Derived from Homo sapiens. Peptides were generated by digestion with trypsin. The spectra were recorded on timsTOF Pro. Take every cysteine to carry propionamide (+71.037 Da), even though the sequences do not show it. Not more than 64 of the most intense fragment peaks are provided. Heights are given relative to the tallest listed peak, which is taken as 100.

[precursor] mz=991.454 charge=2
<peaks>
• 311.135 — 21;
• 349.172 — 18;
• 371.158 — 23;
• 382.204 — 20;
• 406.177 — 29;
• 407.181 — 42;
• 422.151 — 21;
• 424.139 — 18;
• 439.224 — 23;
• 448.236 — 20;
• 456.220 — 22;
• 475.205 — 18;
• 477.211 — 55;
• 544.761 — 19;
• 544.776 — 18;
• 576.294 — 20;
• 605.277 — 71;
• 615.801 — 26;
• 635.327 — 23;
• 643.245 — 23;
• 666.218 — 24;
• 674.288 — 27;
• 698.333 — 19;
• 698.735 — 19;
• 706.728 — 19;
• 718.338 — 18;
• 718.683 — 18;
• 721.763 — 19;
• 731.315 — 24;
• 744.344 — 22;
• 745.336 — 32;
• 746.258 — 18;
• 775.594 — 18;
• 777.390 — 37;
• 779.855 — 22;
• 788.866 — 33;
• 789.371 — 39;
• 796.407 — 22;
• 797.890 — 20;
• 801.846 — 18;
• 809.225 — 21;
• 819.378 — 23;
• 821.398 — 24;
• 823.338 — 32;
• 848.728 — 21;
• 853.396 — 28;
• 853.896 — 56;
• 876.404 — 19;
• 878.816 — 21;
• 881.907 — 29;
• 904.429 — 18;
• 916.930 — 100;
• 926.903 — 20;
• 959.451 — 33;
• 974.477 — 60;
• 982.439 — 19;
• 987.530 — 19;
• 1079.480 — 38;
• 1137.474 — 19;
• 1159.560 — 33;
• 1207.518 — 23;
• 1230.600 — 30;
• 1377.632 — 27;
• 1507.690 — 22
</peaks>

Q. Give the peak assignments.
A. y(4)+ at 406.177, y(5)+ at 477.211, y(7)+ at 605.277, y(9)+ at 823.338, y(13)+ at 1207.518, b(4)+ at 448.236, b(5)+ at 576.294, b(9)+ at 974.477, b(10)++ at 544.761, b(11)+ at 1159.560, b(12)+ at 1230.600, b(12)++ at 615.801, b(13)+ at 1377.632, b(16)++ at 788.866, b(19)++ at 916.930, b(15)-H2O++ at 744.344, b(16)-H2O++ at 779.855, prec-CH4SO++ at 959.451, prec-H2O++ at 982.439, b(16)++ M+1 at 789.371

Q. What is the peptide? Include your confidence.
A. NPHVQQAAQNAAM(ox)GAAQGAM (prob. 0.99)

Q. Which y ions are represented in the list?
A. y4, y5, y7, y9 and y13.